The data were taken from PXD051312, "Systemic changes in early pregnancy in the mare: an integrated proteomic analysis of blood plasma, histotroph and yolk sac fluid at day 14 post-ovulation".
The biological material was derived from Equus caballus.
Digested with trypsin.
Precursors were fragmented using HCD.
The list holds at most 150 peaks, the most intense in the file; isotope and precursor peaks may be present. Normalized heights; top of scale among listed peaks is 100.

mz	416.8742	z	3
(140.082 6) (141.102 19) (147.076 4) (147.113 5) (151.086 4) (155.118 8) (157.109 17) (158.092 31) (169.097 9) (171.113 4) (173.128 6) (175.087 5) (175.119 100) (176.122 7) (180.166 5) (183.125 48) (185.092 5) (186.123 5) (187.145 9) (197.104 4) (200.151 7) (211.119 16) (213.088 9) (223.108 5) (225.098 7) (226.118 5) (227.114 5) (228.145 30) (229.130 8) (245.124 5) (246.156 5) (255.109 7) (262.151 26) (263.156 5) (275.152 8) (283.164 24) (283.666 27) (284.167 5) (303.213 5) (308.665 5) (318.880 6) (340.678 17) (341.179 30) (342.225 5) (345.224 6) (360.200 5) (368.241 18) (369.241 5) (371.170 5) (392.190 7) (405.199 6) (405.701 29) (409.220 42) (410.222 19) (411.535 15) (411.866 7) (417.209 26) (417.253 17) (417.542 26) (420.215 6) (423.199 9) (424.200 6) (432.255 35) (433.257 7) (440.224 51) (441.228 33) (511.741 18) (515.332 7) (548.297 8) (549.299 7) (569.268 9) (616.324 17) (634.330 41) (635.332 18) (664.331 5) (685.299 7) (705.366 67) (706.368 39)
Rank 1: RAPDEDRFSR
Estimated probability: 0.99
Formula: C51H81N19O18
Precursor mass error: +0.1 ppm
Backbone bonds with an ion: 7 of 9
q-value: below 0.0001
Measured neutral mass: 1247.601 Da
Residues whose order the peaks leave open: R1-A2, P3-D4
Peaks accounted for:
| m/z | ion |
|---|---|
| 157.109 | y1-H2O |
| 158.092 | y1-NH3 |
| 175.119 | y1 |
| 176.122 | y1 isotope |
| 200.151 | a2 |
| 211.119 | b2-NH3 |
| 228.145 | b2 |
| 245.124 | y2-NH3 |
| 262.151 | y2 |
| 263.156 | y2 isotope |
| 283.164 | y4(2+) |
| 340.678 | y5(2+) |
| 392.190 | y3-NH3 |
| 405.199 | y6(2+) |
| 409.220 | y3 |
| 410.222 | y3 isotope |
| 423.199 | b4-NH3 |
| 440.224 | b4 |
| 548.297 | y4-NH3 |
| 569.268 | b5 |